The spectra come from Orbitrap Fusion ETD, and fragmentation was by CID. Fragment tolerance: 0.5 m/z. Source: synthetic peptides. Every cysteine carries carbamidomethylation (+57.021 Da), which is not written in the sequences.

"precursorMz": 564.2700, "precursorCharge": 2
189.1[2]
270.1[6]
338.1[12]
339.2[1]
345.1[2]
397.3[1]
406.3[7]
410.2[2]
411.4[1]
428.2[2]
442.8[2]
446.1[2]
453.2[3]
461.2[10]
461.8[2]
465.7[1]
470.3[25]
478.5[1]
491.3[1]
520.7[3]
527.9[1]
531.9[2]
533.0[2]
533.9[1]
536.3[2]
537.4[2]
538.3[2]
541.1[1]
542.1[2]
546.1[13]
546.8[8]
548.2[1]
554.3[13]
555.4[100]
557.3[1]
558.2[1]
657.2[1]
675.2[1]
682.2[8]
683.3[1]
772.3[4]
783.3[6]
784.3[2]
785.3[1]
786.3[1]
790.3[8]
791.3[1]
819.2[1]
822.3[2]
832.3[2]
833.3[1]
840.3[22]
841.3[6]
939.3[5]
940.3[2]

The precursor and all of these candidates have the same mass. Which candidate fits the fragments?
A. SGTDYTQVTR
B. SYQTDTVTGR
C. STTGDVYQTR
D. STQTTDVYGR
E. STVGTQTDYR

E
Tally of matched b and y ions: 1 for A, 2 for B, 5 for C, 5 for D and 14 for E.

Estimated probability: 99%
Marked peaks: [(270.1, "b3-H2O+"), (338.1, "y2+"), (428.2, "b5-H2O+"), (453.2, "y3+"), (461.2, "y8-H2O++"), (470.3, "y8++"), (520.7, "y9++"), (554.3, "y4+"), (555.4, "p-H2O++"), (682.2, "y5+"), (683.3, "y5+ 13C"), (772.3, "b8-H2O+"), (783.3, "y6+"), (784.3, "y6+ 13C"), (790.3, "b8+"), (791.3, "b8+ 13C"), (822.3, "y7-H2O+"), (840.3, "y7+"), (841.3, "y7+ 13C"), (939.3, "y8+"), (940.3, "y8+ 13C")]